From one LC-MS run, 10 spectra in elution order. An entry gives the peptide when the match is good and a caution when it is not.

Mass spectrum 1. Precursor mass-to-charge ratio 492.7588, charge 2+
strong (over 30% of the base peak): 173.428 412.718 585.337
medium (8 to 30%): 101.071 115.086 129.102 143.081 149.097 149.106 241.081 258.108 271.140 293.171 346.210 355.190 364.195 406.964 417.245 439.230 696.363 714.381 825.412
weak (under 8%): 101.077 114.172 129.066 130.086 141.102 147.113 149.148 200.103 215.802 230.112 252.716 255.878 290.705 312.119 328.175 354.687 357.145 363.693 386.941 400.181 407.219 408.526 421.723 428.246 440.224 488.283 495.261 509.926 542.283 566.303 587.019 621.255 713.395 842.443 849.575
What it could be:
- AAQEPAAGAAK (prob. 99%)
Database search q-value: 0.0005
Protein: 1,4-alpha-glucan branching enzyme (glgB, C0DAZ8)
Measured neutral mass: 983.503 Da
Order not shown by the fragments: G8-A10
Annotation: {"imm(Q)": 101.071, "a2": 115.086, "internal-AG": 129.066, "y1-H2O": 129.102, "y1-NH3": 130.086, "b2": 143.081, "y1": 147.113, "internal-AQ": 200.103, "internal-QE-CO": 230.112, "internal-QE": 258.108, "b3": 271.140, "y7^2": 293.171, "y4": 346.210, "b4": 400.181, "y9-H2O^2": 412.718, "y5": 417.245, "y9^2": 421.723, "internal-PAAGAA": 439.230, "y6": 488.283, "y7": 585.337, "y8-H2O": 696.363, "y8": 714.381, "y9-NH3": 825.412, "y9": 842.443}

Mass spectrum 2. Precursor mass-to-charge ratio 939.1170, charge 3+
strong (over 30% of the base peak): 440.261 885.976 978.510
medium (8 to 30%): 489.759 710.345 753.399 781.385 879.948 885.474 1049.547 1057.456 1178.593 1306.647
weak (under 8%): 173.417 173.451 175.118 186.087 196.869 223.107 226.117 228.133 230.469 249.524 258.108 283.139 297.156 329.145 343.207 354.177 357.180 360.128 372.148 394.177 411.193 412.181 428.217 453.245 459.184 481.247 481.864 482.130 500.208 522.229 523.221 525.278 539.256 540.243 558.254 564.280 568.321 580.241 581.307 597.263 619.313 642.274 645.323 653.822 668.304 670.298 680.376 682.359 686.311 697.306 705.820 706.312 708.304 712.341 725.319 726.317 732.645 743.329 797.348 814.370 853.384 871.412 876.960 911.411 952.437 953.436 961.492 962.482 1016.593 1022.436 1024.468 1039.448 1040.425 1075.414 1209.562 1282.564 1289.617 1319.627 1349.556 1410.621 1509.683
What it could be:
- ADGQSVGQANEPGAGAVQEAPQANQPPAR (prob. 99%)
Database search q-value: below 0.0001
Protein: PTS system, glucose-like IIB component (CLOSTASPAR_03144, C0D1K6)
Measured neutral mass: 2814.329 Da
Order not shown by the fragments: A1-Q4, G7-Q8, N10-E11, P12-A14, G15-A16, P21-Q22, P27-A28
Annotation: {"y1": 175.118, "internal-GQ": 186.087, "internal-PQ": 226.117, "internal-VQ": 228.133, "internal-QE": 258.108, "internal-PGAG": 283.139, "internal-APQ": 297.156, "internal-QEA": 329.145, "y3": 343.207, "internal-PGAGA": 354.177, "b4": 372.148, "internal-ANEP": 412.181, "y4": 440.261, "internal-PGAGAV": 453.245, "b5": 459.184, "y9-NH3^2": 481.247, "y9^2": 489.759, "y10^2": 525.278, "internal-PQANQ": 539.256, "b6-H2O": 540.243, "b6": 558.254, "y5": 568.321, "b7-H2O": 597.263, "y12-NH3^2": 645.323, "y12^2": 653.822, "y6": 682.359, "b8-H2O": 725.319, "b8": 743.329, "y7": 753.399, "b9-NH3": 797.348, "b9": 814.370, "y18^2": 879.948, "y9-NH3": 961.492, "y9": 978.510, "b11-H2O": 1039.448, "b11-NH3": 1040.425, "y10": 1049.547, "b11": 1057.456, "y11": 1178.593, "b14": 1282.564, "y12-NH3": 1289.617, "y12": 1306.647, "b16": 1410.621, "b17": 1509.683}

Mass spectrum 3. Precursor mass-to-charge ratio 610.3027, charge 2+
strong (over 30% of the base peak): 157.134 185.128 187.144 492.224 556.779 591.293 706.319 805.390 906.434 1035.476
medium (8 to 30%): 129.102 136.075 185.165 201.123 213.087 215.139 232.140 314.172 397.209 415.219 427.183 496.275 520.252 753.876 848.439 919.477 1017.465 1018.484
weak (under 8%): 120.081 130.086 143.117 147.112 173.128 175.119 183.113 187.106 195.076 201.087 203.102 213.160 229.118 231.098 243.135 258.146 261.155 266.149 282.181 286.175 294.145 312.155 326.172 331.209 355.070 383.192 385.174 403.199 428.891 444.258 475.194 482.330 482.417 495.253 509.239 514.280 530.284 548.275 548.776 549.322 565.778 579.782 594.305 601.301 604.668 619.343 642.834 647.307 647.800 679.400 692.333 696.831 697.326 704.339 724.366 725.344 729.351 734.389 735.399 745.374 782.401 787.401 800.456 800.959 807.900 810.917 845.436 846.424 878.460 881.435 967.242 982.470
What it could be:
- AIETVDVC[+58.0055]VGR (prob. 90%)
Protein: 2,3-bisphosphoglycerate-independent phosphoglycerate mutase (gpmI, A0A3E2VEK9)
Measured neutral mass: 1218.591 Da
Annotation: {"a2": 157.134, "internal-TV-CO": 173.128, "y1": 175.119, "internal-TV-H2O": 183.113, "b2": 185.128, "internal-TV": 201.123, "internal-ET-CO": 203.102, "internal-ET-H2O": 213.087, "internal-IE-CO": 215.139, "internal-ET": 231.098, "y2": 232.140, "internal-IE": 243.135, "a3": 286.175, "b3": 314.172, "y3": 331.209, "b4-H2O": 397.209, "y7^2": 403.199, "b4": 415.219, "y4-NH3": 475.194, "y4": 492.224, "b5-H2O": 496.275, "y9-H2O^2": 509.239, "y10-H2O^2": 565.778, "y5": 591.293, "parent-H2O^2": 601.301, "y6": 706.319, "y7": 805.390, "y8": 906.434, "y9-H2O": 1017.465, "y9": 1035.476}

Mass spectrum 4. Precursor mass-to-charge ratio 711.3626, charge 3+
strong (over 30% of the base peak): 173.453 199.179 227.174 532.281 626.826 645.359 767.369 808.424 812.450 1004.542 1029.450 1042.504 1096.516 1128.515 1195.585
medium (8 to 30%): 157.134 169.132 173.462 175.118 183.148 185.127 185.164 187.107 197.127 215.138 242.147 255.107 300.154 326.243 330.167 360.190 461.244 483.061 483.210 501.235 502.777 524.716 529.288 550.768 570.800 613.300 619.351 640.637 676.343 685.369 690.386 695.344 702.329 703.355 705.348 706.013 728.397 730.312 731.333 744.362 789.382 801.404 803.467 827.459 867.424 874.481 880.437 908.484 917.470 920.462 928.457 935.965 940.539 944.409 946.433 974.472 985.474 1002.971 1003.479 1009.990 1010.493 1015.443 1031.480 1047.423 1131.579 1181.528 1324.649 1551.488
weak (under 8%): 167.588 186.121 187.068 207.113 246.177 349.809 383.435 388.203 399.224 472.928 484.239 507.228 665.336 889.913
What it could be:
- IADVGTDHGYVPVYLAQTGR (prob. 99%)
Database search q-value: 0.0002
Measured neutral mass: 2131.066 Da
Order not shown by the fragments: G5-Y10, Q17-G19
Annotation: {"a2": 157.134, "y1": 175.118, "b2": 185.127, "b3": 300.154, "internal-YVP": 360.190, "b4": 399.224, "y4": 461.244, "y9^2": 502.777, "y5": 532.281, "b12^2": 613.300, "y6": 645.359, "parent-H2O^3": 705.348, "b14^2": 744.362, "y7": 808.424, "y16^2": 867.424, "y18^2": 974.472, "y9": 1004.542, "y19^2": 1009.990, "y19^2 13C": 1010.493, "b10": 1029.450, "b11": 1128.515, "b13": 1324.649}

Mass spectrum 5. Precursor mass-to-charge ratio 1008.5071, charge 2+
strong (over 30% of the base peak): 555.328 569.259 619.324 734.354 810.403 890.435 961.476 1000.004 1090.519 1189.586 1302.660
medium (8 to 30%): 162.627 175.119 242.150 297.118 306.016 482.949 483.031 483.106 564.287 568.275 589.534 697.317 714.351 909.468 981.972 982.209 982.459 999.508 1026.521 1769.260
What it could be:
- QLTNEQLVEAGVDPSM[Oxidation]IR (prob. 99%)
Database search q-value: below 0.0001
Protein: O-acetylhomoserine aminocarboxypropyltransferase/cysteine synthase (CLOSTASPAR_05767, C0D918)
Measured neutral mass: 2015.000 Da
Order not shown by the fragments: Q1-L2, T3-Q6, G11-V12, P14-I17
Annotation: {"y1": 175.119, "b2": 242.150, "y5-CH4SO": 555.328, "b5-H2O": 568.275, "b5-NH3": 569.259, "y5": 619.324, "b6-NH3": 697.317, "y6": 734.354, "b7-NH3": 810.403, "y8": 890.435, "b8-NH3": 909.468, "y9": 961.476, "parent-H2O^2": 999.508, "parent-H2O^2 13C": 1000.004, "y10-CH4SO": 1026.521, "y10": 1090.519, "y11": 1189.586, "y12": 1302.660}

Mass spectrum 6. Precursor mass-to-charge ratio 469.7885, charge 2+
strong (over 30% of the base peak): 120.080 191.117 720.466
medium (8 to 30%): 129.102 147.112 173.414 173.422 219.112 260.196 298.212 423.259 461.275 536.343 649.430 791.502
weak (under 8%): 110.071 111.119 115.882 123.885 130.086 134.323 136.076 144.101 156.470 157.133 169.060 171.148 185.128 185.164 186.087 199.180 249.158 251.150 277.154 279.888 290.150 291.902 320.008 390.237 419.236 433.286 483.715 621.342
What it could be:
- FAALLYIK (prob. 99%)
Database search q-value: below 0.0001
Measured neutral mass: 937.562 Da
Order not shown by the fragments: none
Annotation: {"imm(F)": 120.080, "y1-H2O": 129.102, "y1-NH3": 130.086, "imm(Y)": 136.076, "y1": 147.112, "internal-AL-CO": 157.133, "internal-AL": 185.128, "a2": 191.117, "b2": 219.112, "internal-LY-CO": 249.158, "y2": 260.196, "internal-LY": 277.154, "b3": 290.150, "internal-ALL": 298.212, "internal-LLY": 390.237, "y3": 423.259, "parent-NH3^2": 461.275, "y4": 536.343, "y5": 649.430, "y6": 720.466, "y7": 791.502}

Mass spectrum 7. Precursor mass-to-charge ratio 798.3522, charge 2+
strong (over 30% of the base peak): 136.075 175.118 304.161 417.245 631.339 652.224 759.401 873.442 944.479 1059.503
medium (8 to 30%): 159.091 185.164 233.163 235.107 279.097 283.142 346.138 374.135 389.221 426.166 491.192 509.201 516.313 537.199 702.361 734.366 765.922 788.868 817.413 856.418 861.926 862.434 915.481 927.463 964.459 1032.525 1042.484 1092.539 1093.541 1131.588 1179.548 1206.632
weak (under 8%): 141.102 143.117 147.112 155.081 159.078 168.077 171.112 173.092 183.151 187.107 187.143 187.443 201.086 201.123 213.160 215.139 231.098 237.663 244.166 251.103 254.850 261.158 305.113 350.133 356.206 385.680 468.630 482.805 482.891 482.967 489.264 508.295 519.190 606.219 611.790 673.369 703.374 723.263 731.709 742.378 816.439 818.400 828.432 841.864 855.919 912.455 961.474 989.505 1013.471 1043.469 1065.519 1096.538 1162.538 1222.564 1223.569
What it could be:
- [Gln->pyro-Glu]-QDFYDANQDVIER (prob. 99%)
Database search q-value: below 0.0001
Protein: Sulfonate transport system substrate-binding protein (ABID13_005343, A0A3E2V6S3)
Measured neutral mass: 1594.690 Da
Order not shown by the fragments: Q1-F3
Annotation: {"imm(Y)": 136.075, "y1": 175.118, "internal-VI-CO": 185.164, "internal-VI": 213.160, "internal-YD-CO": 251.103, "internal-YD": 279.097, "y2": 304.161, "a3": 346.138, "internal-YDA": 350.133, "b3": 374.135, "y3": 417.245, "internal-DFY": 426.166, "a4": 509.201, "y4": 516.313, "b4-H2O": 519.190, "b4": 537.199, "y10^2": 611.790, "y5": 631.339, "b5": 652.224, "b6": 723.263, "y6-NH3": 742.378, "y6": 759.401, "y7-NH3": 856.418, "y7": 873.442, "y8": 944.479, "y9-NH3": 1042.484, "y9": 1059.503, "y10": 1222.564, "y10 13C": 1223.569}

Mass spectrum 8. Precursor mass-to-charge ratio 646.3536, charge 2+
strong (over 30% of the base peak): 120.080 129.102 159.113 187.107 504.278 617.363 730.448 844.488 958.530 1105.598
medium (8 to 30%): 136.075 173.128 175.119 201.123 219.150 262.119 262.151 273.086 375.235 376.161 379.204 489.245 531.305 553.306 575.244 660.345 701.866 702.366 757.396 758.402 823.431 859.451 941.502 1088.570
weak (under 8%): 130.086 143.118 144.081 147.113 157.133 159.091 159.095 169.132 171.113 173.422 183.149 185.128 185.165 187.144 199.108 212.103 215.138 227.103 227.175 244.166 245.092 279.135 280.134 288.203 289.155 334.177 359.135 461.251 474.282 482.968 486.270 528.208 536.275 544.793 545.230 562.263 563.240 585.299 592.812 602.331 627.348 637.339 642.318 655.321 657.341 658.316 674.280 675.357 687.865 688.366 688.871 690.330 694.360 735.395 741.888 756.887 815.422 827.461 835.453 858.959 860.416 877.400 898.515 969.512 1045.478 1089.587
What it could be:
- SVFNNLIELSR (prob. 99%)
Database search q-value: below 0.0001
Protein: PhoH-like protein (ABID13_001579, A0A3E2VFI8)
Measured neutral mass: 1290.693 Da
Order not shown by the fragments: S1-V2
Annotation: {"imm(F)": 120.080, "a2": 159.113, "internal-LS-CO": 173.128, "y1": 175.119, "b2": 187.107, "internal-LS": 201.123, "internal-LI": 227.175, "internal-FN": 262.119, "y2": 262.151, "b3": 334.177, "y3": 375.235, "internal-FNN": 376.161, "y4-H2O": 486.270, "internal-FNNL": 489.245, "y4": 504.278, "y9-NH3^2": 544.793, "b5-NH3": 545.230, "y9^2": 553.306, "b5": 562.263, "y5": 617.363, "b6-H2O": 657.341, "b6-NH3": 658.316, "y6": 730.448, "y7-NH3": 827.461, "y7": 844.488, "y8-NH3": 941.502, "y8": 958.530, "y9-NH3": 1088.570, "y9": 1105.598}

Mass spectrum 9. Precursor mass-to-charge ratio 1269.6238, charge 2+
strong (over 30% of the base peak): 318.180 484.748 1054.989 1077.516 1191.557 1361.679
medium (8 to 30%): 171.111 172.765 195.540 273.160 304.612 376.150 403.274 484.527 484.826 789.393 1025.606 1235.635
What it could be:
- AVFLPYDEELGINPQDDSFLQK (prob. 60%)
- none of these (prob. 40%)
Measured neutral mass: 2537.233 Da
Annotation: {"b2": 171.111, "b3": 318.180, "internal-PYD": 376.150, "y9": 1077.516, "y10": 1191.557}

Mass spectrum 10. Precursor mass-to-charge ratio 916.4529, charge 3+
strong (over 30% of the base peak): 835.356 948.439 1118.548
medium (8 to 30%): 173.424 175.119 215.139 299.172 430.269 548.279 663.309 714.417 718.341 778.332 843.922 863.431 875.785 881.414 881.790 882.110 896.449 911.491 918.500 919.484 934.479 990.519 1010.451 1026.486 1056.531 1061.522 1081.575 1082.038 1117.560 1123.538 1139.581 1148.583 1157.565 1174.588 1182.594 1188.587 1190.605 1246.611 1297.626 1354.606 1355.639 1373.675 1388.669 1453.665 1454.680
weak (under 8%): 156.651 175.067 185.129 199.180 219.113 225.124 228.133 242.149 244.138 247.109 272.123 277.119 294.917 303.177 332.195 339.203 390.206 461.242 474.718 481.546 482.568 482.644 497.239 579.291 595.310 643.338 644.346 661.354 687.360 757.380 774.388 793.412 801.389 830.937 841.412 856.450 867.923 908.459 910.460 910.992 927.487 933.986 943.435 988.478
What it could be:
- ALFESIGGEGQVAELQGLLGDDSATNR (prob. 99%)
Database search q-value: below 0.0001
Protein: Sugar ABC transporter substrate-binding protein (WMQ36_09615, A0ABV1D484)
Measured neutral mass: 2746.337 Da
Order not shown by the fragments: A1-L2, G7-V12, A13-E14, D22-A24, T25-N26
Annotation: {"y1": 175.119, "b2": 185.129, "internal-IGG": 228.133, "internal-QVA": 299.172, "b3": 332.195, "y3": 390.206, "b4": 461.242, "y9^2": 474.718, "b5": 548.279, "b6-H2O": 643.338, "b6": 661.354, "y6": 663.309, "b8-H2O": 757.380, "y7": 778.332, "y8": 835.356, "parent-H2O^3": 910.460, "b10-H2O": 943.435, "y9": 948.439, "y10": 1061.522, "y11": 1118.548, "b12": 1188.587, "y12": 1246.611, "b14": 1388.669}

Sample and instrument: The sample: material: cell lysate; treatment: vehicle (DMSO); time: 4 h. Digestion enzyme: trypsin. The mass spectrometer used for acquisition was Orbitrap Fusion.